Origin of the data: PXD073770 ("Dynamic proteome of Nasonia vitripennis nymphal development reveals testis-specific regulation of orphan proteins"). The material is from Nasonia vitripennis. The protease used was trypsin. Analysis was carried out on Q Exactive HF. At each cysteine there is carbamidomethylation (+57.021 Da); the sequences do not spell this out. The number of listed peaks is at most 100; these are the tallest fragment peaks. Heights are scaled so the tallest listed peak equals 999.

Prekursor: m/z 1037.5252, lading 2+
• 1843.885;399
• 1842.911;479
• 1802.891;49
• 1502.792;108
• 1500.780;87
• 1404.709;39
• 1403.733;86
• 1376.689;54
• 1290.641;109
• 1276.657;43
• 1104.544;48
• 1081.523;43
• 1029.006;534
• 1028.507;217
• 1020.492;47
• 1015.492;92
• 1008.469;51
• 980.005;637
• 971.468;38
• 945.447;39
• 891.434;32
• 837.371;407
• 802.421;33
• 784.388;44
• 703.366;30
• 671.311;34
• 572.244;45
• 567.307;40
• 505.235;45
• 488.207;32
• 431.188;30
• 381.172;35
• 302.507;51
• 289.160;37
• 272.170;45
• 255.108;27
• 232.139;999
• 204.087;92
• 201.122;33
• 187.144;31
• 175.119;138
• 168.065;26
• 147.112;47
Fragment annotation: [(175.119, "y1"), (232.139, "y2"), (505.235, "y5"), (703.366, "y7"), (1104.544, "y11"), (1290.641, "y12"), (1403.733, "y13"), (1502.792, "y14"), (1802.891, "y17"), (980.005, "y18(2+)"), (572.244, "b5"), (671.311, "b6"), (784.388, "b7"), (1842.911, "b17"), (431.188, "y4-NH3"), (488.207, "y5-NH3"), (255.108, "b2-NH3"), (1028.507, "precursor-H2O(2+)"), (1029.006, "precursor-NH3(2+)")]
Putative IDs:
1) DRNGEVLWNTSVVVGTDGR - 90%
Modified residues: none; Theoretical neutral mass: 2073.0239 Da; Matched intensity: 67%; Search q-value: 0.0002; Protein match: Beta-ureidopropionase (100114526, A0A7M7G229); Protein positions: 175-193; Organism: Nasonia vitripennis; Stretches of unproven order: N3-E5, N9-V12, G15-D17